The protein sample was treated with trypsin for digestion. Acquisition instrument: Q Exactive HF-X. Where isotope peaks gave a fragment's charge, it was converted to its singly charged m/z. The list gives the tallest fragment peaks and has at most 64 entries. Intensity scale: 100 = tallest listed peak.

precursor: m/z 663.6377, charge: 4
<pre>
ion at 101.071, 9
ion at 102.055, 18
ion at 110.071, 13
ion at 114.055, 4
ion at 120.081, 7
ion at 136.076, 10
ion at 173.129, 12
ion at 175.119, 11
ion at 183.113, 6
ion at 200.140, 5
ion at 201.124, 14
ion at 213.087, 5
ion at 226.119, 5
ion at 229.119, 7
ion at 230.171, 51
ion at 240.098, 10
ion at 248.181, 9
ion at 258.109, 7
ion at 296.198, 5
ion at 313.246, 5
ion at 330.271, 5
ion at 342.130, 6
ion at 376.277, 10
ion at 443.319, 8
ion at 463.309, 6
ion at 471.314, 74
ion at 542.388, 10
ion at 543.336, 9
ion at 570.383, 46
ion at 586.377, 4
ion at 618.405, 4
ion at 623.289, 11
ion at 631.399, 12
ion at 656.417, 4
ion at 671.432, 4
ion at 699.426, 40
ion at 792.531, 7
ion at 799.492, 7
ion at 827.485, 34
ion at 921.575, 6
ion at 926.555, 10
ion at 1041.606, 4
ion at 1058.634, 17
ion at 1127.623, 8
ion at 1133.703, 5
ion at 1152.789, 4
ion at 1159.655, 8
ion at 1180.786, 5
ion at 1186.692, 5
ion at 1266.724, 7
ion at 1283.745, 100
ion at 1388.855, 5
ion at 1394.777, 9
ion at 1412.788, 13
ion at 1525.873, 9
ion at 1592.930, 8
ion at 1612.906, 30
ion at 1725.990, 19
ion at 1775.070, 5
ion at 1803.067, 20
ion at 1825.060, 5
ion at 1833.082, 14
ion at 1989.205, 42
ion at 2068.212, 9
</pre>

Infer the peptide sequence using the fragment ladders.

Since the precursor at m/z 663.6377 has charge 4+, its neutral mass is 2650.522 Da.

y series | from C-terminus | start H2O + H+ (19.018):
y1 175.119: +156.101 = R
y? 792.531: +617.412 = a gap, left open
y? 921.575: +129.044 = E
y? 1058.634: +137.059 = H
y? 1186.692: +128.058 = Q
y? 1283.745: +97.053 = P
y? 1412.788: +129.043 = E
y? 1525.873: +113.085 = L/I
y? 1612.906: +87.033 = S
y? 1725.990: +113.084 = L/I
y? 1825.060: +99.070 = V
From the final y ion to the full peptide (MH+): 826.47 = a gap, left open

b series, N-terminal end first, starting from the mass of a proton (1.007):
b1 114.055: +113.048 = A with the terminal +42.01
b2 471.314: +357.259 = K(+229.16)
b3 570.383: +99.069 = V
b4 699.426: +129.043 = E
b5 827.485: +128.059 = Q
b6 926.555: +99.070 = V

So far the sequence reads [+42.0106]-AK[+229.1629]VEQVLSLEPQHE(617.412 Da)R, with masses in place of the unread parts. Each L may be isoleucine.

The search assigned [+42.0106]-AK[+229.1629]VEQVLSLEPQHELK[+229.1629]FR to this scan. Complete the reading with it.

617.412 Da is LK[+229.1629]F, whose residues add up to 617.410.
Calculated mass 2650.521 Da; observed 2650.522 Da.

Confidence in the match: secure, 99%
Matched peaks: 101.071 [immonium Q], 102.055 [immonium E], 110.071 [immonium H], 114.055 [b1], 120.081 [immonium F], 173.129 [internal LS-28], 175.119 [y1], 183.113 [internal LS-18], 201.124 [internal LS], 226.119 [internal PQ], 229.119 [internal VE], 230.171 [tag ion], 240.098 [internal EQ-18], 258.109 [internal EQ], 443.319 [a2], 471.314 [b2], 542.388 [a3], 570.383 [b3], 586.377 [internal K[+229.1629]VE], 671.432 [a4], 699.426 [b4], 792.531 [y4], 799.492 [a5], 827.485 [b5], 921.575 [y5], 926.555 [b6], 1041.606 [y6-17], 1058.634 [y6], 1186.692 [y7], 1266.724 [y8-17], 1283.745 [y8], 1394.777 [y9-18], 1412.788 [y9], 1525.873 [y10], 1612.906 [y11], 1725.990 [y12], 1825.060 [y13]